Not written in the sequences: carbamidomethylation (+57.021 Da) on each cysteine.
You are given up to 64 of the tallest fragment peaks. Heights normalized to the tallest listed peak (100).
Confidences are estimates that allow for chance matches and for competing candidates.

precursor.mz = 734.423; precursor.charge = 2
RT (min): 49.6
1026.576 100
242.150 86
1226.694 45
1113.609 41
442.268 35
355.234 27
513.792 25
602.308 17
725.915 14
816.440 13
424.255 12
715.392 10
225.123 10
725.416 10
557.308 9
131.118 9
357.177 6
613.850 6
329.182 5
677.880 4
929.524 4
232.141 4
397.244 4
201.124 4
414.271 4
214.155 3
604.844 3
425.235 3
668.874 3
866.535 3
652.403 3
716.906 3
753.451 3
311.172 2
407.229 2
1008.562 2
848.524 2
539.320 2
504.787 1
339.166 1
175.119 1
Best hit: LQLSPLTLCPLGR (confidence 99%)
Modified residues: only the fixed ones
Formula: C65H114N18O18S
Theoretical neutral mass: 1466.8279 Da
Matched intensity: 76%
Bonds covered: 10 of 12
Fragment matches: 175.119 [y1]; 232.141 [y2]; 602.308 [y5]; 715.392 [y6]; 816.440 [y7]; 929.524 [y8]; 513.792 [y9(2+)]; 1113.609 [y10]; 557.308 [y10(2+)]; 1226.694 [y11]; 613.850 [y11(2+)]; 677.880 [y12(2+)]; 242.150 [b2]; 355.234 [b3]; 442.268 [b4]; 539.320 [b5]; 652.403 [b6]; 753.451 [b7]; 866.535 [b8]; 504.787 [y9-H2O(2+)]; 604.844 [y11-H2O(2+)]; 668.874 [y12-H2O(2+)]; 225.123 [b2-NH3]; 424.255 [b4-H2O]; 848.524 [b8-H2O]; 1008.562 [b9-H2O]; 214.155 [a2]; 414.271 [a4]; 725.416 [precursor-H2O(2+)]; 725.915 [precursor-NH3(2+)]; 201.124 [int LS]; 311.172 [int QLS-H2O]; 329.182 [int QLS]

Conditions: The sample: run type: standard. The fragments were produced by HCD. No biological sample was used; the peptides were synthesised.